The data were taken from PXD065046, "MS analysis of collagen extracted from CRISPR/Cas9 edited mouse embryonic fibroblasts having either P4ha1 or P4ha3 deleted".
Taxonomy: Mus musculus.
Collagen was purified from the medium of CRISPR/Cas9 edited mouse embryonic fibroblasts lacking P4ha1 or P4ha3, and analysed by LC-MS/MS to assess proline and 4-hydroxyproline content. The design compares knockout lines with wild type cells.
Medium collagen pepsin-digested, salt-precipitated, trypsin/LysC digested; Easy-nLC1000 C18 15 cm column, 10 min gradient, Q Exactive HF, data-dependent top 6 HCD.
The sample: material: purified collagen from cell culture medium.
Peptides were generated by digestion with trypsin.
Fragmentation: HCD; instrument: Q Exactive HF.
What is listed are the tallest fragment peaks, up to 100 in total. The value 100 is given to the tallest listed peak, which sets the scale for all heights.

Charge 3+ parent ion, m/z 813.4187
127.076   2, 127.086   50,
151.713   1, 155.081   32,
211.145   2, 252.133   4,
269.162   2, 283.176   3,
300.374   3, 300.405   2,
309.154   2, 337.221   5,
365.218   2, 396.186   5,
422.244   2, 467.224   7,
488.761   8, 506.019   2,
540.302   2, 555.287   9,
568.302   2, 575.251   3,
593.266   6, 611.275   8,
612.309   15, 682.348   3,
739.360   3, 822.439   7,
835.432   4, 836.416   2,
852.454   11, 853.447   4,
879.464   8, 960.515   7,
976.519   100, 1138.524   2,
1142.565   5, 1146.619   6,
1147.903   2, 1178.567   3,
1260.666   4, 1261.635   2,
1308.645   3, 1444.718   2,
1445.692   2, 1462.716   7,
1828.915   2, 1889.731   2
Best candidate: GPPGSAGSPGKDGLNGLPGPIGPP(+15.99)GP(+15.99)R
Certainty: speculative, 35%
Runners-up: GPPGSAGSPGKDGLNGLPGPIGP(+15.99)P(+15.99)GPR (speculative, 35%)
Neutral mass: 2437.234 Da
Fragment assignments, taking the likeliest candidate:
| m/z | ion |
|---|---|
| 976.52 | y10 |
| 127.09 | a2 |
| 155.08 | b2 |
| 612.31 | y6 |
| 555.29 | y5 |
| 879.46 | y9 |
| 611.28 | b8 |
| 488.76 | y10++ |
| 1462.72 | b17 |
| 822.44 | y8 |
| 467.22 | b6 |
| 1146.62 | y12 |
| 593.27 | b8-H2O |
| 396.19 | b5 |
| 252.13 | b3 |
| 1260.67 | y13 |
| 283.18 | internal-PGK |
| 1178.57 | b14 |
| 1445.69 | b17-NH3 |
| 365.22 | internal-LPGP |
| 309.15 | b4 |
| 211.15 | internal-LP |
| 1444.72 | b17-H2O |
| 568.30 | internal-PGKDGL |
| 422.24 | internal-PGPIG |